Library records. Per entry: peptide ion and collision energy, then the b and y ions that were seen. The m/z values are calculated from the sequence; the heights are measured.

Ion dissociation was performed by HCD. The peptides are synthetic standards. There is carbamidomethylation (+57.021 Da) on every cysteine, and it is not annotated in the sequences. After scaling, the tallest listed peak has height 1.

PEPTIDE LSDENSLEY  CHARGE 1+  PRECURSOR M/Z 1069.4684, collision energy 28
646.268 1.00 <b6>
559.236 0.70 <b5>
445.193 0.48 <b4>
759.352 0.46 <b7>
888.395 0.33 <b8>
316.150 0.27 <b3>
201.123 0.23 <b2>
311.124 0.10 <y2>
625.283 0.08 <y5>
424.208 0.07 <y3>
511.240 0.03 <y4>
754.325 0.02 <y6>
182.081 0.01 <y1>

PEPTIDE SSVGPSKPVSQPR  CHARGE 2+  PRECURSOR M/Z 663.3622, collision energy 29
683.383 1.00 <y6>
526.796 0.63 <y10 2+>
576.330 0.37 <y11 2+>
498.285 0.26 <y9 2+>
1052.585 0.25 <y10>
995.563 0.22 <y9>
619.846 0.10 <y12 2+>
811.478 0.09 <y7>
272.172 0.07 <y2>
898.510 0.07 <y8>
331.161 0.06 <b4>
487.262 0.06 <y4>
643.341 0.05 <b7>
175.071 0.04 <b2>
1054.553 0.04 <b11>
406.243 0.03 <y7 2+>
1151.653 0.03 <y11>
274.140 0.02 <b3>
586.331 0.02 <y5>

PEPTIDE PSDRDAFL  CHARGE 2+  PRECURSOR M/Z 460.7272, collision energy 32
823.394 1.00 <y7>
642.284 0.64 <b6>
789.353 0.36 <b7>
132.102 0.27 <y1>
321.646 0.21 <b6 2+>
286.127 0.20 <b5 2+>
571.247 0.20 <b5>
736.362 0.18 <y6>
621.336 0.11 <y5>
279.170 0.10 <y2>
395.180 0.05 <b7 2+>
185.092 0.04 <b2>
456.220 0.03 <b4>
300.119 0.01 <b3>

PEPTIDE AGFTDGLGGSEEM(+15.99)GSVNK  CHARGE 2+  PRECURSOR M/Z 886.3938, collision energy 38
261.156 1.00 <y2>
504.278 0.82 <y5>
1110.473 0.66 <y11>
276.134 0.39 <b3>
360.224 0.38 <y3>
447.256 0.34 <y4>
651.313 0.34 <y6>
377.182 0.27 <b4>
147.113 0.24 <y1>
1053.452 0.21 <y10>
780.356 0.20 <y7>
129.066 0.15 <b2>
492.209 0.15 <b5>
996.430 0.15 <y9>
1280.579 0.13 <y13>
549.230 0.11 <b6>
1223.557 0.09 <y12>
909.398 0.07 <y8>
662.314 0.06 <b7>
1395.606 0.02 <y14>
992.432 0.01 <b11>

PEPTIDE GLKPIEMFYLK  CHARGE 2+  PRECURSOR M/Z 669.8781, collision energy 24
1040.548 1.00 <y8>
584.825 0.30 <y9 2+>
299.208 0.06 <b3>
520.778 0.05 <y8 2+>
147.113 0.04 <y1>
830.412 0.03 <y6>
1079.559 0.03 <b9>
1192.643 0.03 <b10>
171.113 0.02 <b2>
423.260 0.02 <y3>
570.329 0.02 <y4>
701.369 0.02 <y5>
916.496 0.02 <b8>
943.496 0.02 <y7>
1168.643 0.02 <y9>
396.261 0.01 <b4>
638.387 0.01 <b6>

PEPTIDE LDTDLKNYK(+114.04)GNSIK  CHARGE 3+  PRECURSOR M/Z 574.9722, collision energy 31
805.413 1.00 <y13 2+>
923.495 0.92 <y7>
747.899 0.87 <y12 2+>
518.293 0.76 <y5>
229.118 0.73 <b2>
639.862 0.63 <y10 2+>
147.113 0.60 <y1>
583.320 0.54 <y9 2+>
760.431 0.52 <y6>
697.375 0.34 <y11 2+>
445.193 0.24 <b4>
1165.632 0.17 <y9>
260.197 0.16 <y2>
330.166 0.13 <b3>
462.251 0.13 <y7 2+>
800.415 0.13 <b7>
347.229 0.11 <y3>

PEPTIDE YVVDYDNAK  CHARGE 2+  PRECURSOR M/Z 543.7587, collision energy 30
824.378 1.00 <y7>
263.139 0.40 <b2>
725.310 0.33 <y6>
610.283 0.21 <y5>
923.447 0.09 <y8>
332.193 0.07 <y3>
147.113 0.06 <y1>
447.220 0.05 <y4>
462.227 0.05 <y8 2+>
218.150 0.02 <y2>
412.693 0.02 <y7 2+>
362.207 0.01 <b3>

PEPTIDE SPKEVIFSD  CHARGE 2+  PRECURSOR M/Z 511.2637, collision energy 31
221.077 1.00 <y2>
654.382 0.81 <b6>
801.451 0.49 <b7>
541.298 0.30 <b5>
134.045 0.23 <y1>
368.145 0.15 <y3>
442.230 0.08 <b4>
185.092 0.05 <b2>
444.745 0.05 <b8 2+>
888.483 0.05 <b8>
313.187 0.04 <b3>
401.229 0.04 <b7 2+>
837.435 0.03 <y7>
327.695 0.01 <b6 2+>
467.748 0.01 <y8 2+>

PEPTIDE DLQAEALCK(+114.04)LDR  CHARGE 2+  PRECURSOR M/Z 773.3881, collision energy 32
1189.599 1.00 <y9>
989.520 0.92 <y7>
1118.562 0.77 <y8>
805.398 0.70 <y5>
918.483 0.61 <y6>
357.177 0.58 <b3>
229.118 0.45 <b2>
428.214 0.32 <b4>
175.119 0.31 <y1>
645.368 0.24 <y4>
290.146 0.19 <y2>
403.230 0.17 <y3>
1317.658 0.15 <y10>
557.257 0.12 <b5>
628.294 0.12 <b6>
459.745 0.05 <y6 2+>
495.263 0.05 <y7 2+>
595.303 0.04 <y9 2+>
659.333 0.04 <y10 2+>
741.378 0.03 <b7>
559.785 0.02 <y8 2+>
715.875 0.01 <y11 2+>
1143.546 0.01 <b9>

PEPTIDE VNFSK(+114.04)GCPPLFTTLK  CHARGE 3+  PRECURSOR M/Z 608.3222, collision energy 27
458.779 1.00 <y8 2+>
916.550 0.78 <y8>
819.497 0.49 <y7>
214.119 0.31 <b2>
805.424 0.24 <y13 2+>
609.361 0.21 <y5>
907.409 0.19 <b7>
731.890 0.13 <y12 2+>
862.445 0.12 <y14 2+>
1133.602 0.12 <y10>
688.374 0.10 <y11 2+>
722.445 0.09 <y6>
361.187 0.07 <b3>
410.252 0.06 <y7 2+>
462.292 0.06 <y4>
147.113 0.05 <y1>
747.378 0.04 <b6>
1076.581 0.04 <y9>
361.245 0.03 <y3>
374.193 0.03 <b6 2+>
448.219 0.03 <b4>
454.208 0.03 <b7 2+>
690.357 0.03 <b5>
260.197 0.02 <y2>
502.735 0.02 <b8 2+>
538.794 0.02 <y9 2+>
838.927 0.01 <b14 2+>

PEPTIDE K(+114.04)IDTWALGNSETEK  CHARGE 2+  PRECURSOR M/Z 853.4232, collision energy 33
764.342 1.00 <y7>
948.463 0.97 <y9>
1350.617 0.77 <y12>
1235.590 0.56 <y11>
877.426 0.55 <y8>
1134.543 0.48 <y10>
471.256 0.27 <b3>
377.203 0.26 <y3>
829.420 0.21 <b6>
356.229 0.19 <b2>
593.278 0.19 <y5>
707.321 0.15 <y6>
147.113 0.13 <y1>
572.304 0.13 <b4>
758.383 0.11 <b5>

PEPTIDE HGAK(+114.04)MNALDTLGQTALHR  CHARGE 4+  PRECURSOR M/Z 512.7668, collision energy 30
782.427 1.00 <y7>
597.347 0.82 <y5>
556.296 0.71 <y10 2+>
496.299 0.59 <y4>
425.262 0.48 <y3>
612.838 0.46 <y11 2+>
412.695 0.34 <b7 2+>
498.783 0.34 <y9 2+>
175.119 0.30 <y1>
312.178 0.27 <y2>
448.259 0.27 <y8 2+>
391.717 0.25 <y7 2+>
577.275 0.25 <b10 2+>
725.405 0.24 <y6>
639.303 0.21 <b5>
648.357 0.21 <y12 2+>
299.177 0.19 <y5 2+>
508.263 0.18 <b4>
824.383 0.18 <b7>
895.511 0.16 <y8>
469.237 0.12 <b8 2+>
320.155 0.11 <b5 2+>
705.378 0.11 <y13 2+>
753.346 0.11 <b6>
526.751 0.10 <b9 2+>
377.177 0.09 <b6 2+>
1111.585 0.08 <y10>
195.088 0.07 <b2>
633.817 0.07 <b11 2+>
248.653 0.06 <y4 2+>
996.559 0.06 <y9>
213.135 0.05 <y3 2+>
254.635 0.05 <b4 2+>
266.125 0.05 <b3>
937.467 0.05 <b8>
363.206 0.04 <y6 2+>
662.327 0.04 <b12 2+>
1052.494 0.03 <b9>